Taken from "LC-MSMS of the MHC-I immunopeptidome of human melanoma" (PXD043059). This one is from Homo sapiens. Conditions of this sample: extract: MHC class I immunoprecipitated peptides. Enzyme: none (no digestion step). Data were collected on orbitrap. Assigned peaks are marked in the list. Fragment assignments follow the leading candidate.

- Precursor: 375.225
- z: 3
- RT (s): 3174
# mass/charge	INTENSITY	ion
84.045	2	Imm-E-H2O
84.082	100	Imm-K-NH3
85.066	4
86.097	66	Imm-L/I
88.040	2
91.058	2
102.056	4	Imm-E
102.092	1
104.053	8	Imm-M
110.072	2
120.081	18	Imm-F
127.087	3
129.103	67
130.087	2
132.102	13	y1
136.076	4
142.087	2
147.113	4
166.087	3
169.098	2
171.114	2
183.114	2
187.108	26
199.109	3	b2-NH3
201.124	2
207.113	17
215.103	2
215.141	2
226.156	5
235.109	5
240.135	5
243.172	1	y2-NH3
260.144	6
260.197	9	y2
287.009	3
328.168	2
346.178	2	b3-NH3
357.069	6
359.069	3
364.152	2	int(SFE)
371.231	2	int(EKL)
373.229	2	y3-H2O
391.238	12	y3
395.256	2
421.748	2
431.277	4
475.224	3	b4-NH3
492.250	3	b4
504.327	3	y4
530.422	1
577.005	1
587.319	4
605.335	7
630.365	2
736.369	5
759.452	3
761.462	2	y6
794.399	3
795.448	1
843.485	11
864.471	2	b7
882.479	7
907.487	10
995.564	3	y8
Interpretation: KSFEKLMKI
Assignment confidence: 0.99
Modified residues: none
Calculated monoisotopic mass: 1122.6471 Da
Share of listed intensity explained: 51%
Order not shown by the fragments: S2-F3